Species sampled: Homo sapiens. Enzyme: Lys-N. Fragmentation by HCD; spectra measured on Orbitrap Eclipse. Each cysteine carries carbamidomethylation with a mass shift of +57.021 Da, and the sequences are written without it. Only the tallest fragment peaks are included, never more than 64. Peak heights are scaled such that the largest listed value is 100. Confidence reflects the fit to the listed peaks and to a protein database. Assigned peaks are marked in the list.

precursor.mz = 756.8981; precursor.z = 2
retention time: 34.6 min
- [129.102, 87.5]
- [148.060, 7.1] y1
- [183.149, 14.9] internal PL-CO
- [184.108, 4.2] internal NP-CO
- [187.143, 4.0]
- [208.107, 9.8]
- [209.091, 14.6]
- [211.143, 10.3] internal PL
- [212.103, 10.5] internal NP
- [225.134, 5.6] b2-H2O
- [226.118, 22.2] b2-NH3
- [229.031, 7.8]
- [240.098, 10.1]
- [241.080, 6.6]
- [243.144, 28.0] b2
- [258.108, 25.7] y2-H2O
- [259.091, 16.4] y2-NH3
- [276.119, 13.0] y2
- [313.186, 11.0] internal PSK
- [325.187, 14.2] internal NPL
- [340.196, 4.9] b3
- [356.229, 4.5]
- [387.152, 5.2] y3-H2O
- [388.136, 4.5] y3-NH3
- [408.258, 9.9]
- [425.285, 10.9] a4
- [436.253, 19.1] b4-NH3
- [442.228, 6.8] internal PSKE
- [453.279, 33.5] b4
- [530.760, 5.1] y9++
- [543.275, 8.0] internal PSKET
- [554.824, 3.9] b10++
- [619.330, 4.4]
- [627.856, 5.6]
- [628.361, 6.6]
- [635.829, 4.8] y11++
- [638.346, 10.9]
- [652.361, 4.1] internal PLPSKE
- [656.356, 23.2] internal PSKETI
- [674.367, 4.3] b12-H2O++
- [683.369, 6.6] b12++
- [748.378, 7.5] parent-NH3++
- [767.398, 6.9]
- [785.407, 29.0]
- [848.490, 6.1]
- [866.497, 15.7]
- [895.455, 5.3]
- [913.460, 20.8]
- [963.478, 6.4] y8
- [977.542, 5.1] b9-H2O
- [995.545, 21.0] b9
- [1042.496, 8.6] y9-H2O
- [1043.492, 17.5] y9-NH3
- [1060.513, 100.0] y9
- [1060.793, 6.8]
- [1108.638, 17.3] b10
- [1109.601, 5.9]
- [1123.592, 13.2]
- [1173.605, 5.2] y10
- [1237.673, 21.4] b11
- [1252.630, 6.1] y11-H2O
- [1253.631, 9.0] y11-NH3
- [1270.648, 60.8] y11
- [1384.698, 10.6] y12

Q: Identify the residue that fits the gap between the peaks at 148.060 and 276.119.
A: The gap amounts to 128.059; the matching residue is glutamine (Q) at residue mass 128.059.

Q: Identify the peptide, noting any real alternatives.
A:
- KNPLPSKETIEQE (confident)

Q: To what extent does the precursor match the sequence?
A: The theoretical m/z is 756.8988, which gives an error of -1.0 ppm.

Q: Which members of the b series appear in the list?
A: b2, b3, b4, b9, b10, b11 and b12.

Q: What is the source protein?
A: Thymosin beta-4 (TMSB4X, P62328), residues 26 to 38.